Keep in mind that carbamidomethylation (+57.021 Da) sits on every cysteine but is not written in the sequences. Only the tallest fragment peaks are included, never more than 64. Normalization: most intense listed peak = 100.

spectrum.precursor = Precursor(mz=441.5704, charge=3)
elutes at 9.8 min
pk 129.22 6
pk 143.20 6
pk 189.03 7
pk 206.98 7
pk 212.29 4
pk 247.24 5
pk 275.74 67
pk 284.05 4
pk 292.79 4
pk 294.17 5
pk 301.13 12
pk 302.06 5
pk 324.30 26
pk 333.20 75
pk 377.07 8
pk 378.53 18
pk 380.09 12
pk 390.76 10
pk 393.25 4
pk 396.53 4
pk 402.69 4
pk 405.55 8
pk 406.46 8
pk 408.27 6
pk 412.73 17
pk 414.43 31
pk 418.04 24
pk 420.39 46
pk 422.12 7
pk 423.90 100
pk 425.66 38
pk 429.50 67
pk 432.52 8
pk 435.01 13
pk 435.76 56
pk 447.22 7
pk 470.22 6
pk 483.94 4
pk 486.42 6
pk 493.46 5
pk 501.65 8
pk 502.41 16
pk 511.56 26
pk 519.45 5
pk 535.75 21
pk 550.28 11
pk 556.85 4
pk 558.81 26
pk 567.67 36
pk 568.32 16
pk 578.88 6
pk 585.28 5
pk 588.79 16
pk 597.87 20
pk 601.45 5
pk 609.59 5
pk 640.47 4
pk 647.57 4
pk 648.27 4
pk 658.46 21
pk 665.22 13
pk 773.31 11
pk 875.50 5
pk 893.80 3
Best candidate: STIKIDN(deam)GAKM(ox)K (confidence 0.99)
Modified residues: deamidation on N7 and oxidation on M11
Mass error: -1.3 ppm
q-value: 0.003
Fragment ions: 294.17: y2 | 422.12: y3 | 493.46: y4 | 550.28: y5 | 275.74: y5 2+ | 665.22: y6 | 333.20: y6 2+ | 390.76: y7 2+ | 447.22: y8 2+ | 511.56: y9 2+ | 567.67: y10 2+ | 412.73: y11 3+ | 189.03: b2 | 658.46: b6 | 773.31: b7 | 588.79: b11 2+ | 502.41: y9-H2O 2+ | 558.81: y10-H2O 2+ | 435.76: p-H2O 3+

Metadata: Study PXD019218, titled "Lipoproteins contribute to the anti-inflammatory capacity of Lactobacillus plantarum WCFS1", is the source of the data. The sample derives from Lactiplantibacillus plantarum WCFS1. Culture supernatant proteins TCA-precipitated, SDS-PAGE, five gel slices per sample, in-gel trypsin digestion, C18 cleanup, nanoLC (EASY-nLC) on LTQ Orbitrap XL, label-free quantitation. Proteins were cut into peptides with trypsin. Dissociation method: CID. The fragment scans are low resolution (about ±0.5 m/z).